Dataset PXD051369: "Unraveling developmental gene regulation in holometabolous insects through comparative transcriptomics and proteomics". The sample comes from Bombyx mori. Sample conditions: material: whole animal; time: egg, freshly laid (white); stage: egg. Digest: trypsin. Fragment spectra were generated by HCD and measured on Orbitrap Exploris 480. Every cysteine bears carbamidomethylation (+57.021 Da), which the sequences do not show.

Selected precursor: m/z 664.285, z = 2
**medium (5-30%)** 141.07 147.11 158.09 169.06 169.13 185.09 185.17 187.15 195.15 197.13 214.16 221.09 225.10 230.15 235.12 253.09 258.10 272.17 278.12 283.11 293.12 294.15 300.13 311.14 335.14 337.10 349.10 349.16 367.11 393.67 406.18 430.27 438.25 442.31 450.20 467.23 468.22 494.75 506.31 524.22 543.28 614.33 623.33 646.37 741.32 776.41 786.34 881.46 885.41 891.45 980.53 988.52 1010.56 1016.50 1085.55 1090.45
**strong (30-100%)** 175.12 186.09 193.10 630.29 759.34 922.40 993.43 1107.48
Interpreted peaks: 175.12: y1; 467.23: y3; 630.29: y4; 759.34: y5; 922.40: y6; 993.43: y7; 1107.48: y8; 221.09: b2; 335.14: b3; 406.18: b4; 158.09: y1-NH3; 450.20: y3-NH3; 741.32: y5-H2O; 1090.45: y8-NH3; 193.10: a2; 186.09: internal NA; 278.12: internal YN; 293.12: internal YE; 349.16: internal YNA
Likeliest peptide: GYNAYEYYER
Probability correct: 0.99
Protein: Alpha-1,4 glucan phosphorylase (100144545, B2CMB5) | Location: 725-734 | Neutral mass: 1326.555 Da | Stretches of unproven order: G1-Y2, Y8-E9